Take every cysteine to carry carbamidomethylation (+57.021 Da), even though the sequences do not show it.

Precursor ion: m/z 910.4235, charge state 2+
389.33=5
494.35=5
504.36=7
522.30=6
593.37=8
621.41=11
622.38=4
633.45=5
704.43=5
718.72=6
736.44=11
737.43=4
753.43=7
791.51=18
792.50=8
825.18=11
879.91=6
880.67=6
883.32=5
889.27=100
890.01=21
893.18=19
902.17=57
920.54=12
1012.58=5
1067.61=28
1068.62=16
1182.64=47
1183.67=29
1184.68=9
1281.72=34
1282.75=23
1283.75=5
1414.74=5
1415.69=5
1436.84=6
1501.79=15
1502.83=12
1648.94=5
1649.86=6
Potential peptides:
- (+43.01)-KFGYVDFESAEDLEK | 0.80
- K(+43.01)FGYVDFESAEDLEK | 0.10
Precursor neutral mass: 1818.832 Da
Peak labels, taking the likeliest candidate:
ion	m/z
y3	389.33
y4	504.36
b4-NH3	522.30
b5-NH3	621.41
b5-NH3 isotope	622.38
y5	633.45
y6	704.43
b6-NH3	736.44
b6-NH3 isotope	737.43
b6	753.43
y7	791.51
y7 isotope	792.50
y14++	825.18
y8	920.54
b8-NH3	1012.58
y9	1067.61
y9 isotope	1068.62
y10	1182.64
y10 isotope	1183.67
y11	1281.72
y11 isotope	1282.75
b12-NH3	1414.74
b12-NH3 isotope	1415.69
y13	1501.79
y13 isotope	1502.83
y14	1648.94
y14 isotope	1649.86

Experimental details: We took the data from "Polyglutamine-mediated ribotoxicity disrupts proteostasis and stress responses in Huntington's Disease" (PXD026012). Species listed for the study: Homo sapiens and Mus musculus. Conditions of this sample: method: CID, ion trap MS/MS peak list (MaxQuant). Peptides were generated by digestion with trypsin. Expect fragment mass errors of up to 0.5 m/z.